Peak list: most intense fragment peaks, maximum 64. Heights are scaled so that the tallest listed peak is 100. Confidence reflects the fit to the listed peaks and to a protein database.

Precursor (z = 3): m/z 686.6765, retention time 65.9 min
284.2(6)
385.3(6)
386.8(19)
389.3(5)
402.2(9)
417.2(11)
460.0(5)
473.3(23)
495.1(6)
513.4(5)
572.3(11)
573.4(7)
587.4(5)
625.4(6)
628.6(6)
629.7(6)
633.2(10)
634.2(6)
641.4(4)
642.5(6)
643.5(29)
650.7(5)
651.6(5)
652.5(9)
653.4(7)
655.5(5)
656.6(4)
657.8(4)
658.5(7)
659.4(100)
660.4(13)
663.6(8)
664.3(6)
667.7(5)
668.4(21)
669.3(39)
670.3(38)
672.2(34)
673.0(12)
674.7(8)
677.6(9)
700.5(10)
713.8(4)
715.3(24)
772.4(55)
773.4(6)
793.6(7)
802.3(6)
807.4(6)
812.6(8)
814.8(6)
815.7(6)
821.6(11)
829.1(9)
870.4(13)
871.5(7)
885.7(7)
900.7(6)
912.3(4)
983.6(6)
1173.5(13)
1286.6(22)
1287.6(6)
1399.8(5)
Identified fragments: 402.2 y3 +NLR, 473.3 y4 +A, 659.4 y5 +W, 772.4 y6 +I, 386.8 y6++, 672.2 y11++, 821.6 y13++ +C[Trioxidation]F, 417.2 b4, 715.3 b6 +C[Trioxidation]F, 802.3 b7 +S, 1173.5 b10 +QEN, 587.4 b10++, 1286.6 b11 +I, 1399.8 b12 +I, 700.5 b12++, 793.6 b13++ +W, 829.1 b14++ +A, 385.3 y3-NH3, 641.4 y5-H2O, 812.6 y13-H2O++, 912.3 b8-H2O, 389.3 a4, 660.4 y5 isotope, 773.4 y6 isotope, 1287.6 b11 isotope
What it could be:
- LGVFC[Trioxidation]FSQENIIWANLR | fairly high
Modified residues: trioxidation on C5 | Molecular formula: C93H140N24O27S | Monoisotopic mass: 2057.0040 Da | Intensity explained: 53% | Cleavages seen: 8 of 16 | Protein match: Cartilage oligomeric matrix protein (COMP, P49747) | Residues: 722-738 | Observed mass: 2057.008 Da

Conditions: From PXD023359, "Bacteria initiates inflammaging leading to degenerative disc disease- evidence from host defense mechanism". Taxonomy: Homo sapiens. Sample conditions: clinical group: herniated disc. The peptides result from digestion with trypsin. MS2 spectra: CID, acquired on LTQ Orbitrap Velos. Expect fragment mass errors of up to 0.5 m/z.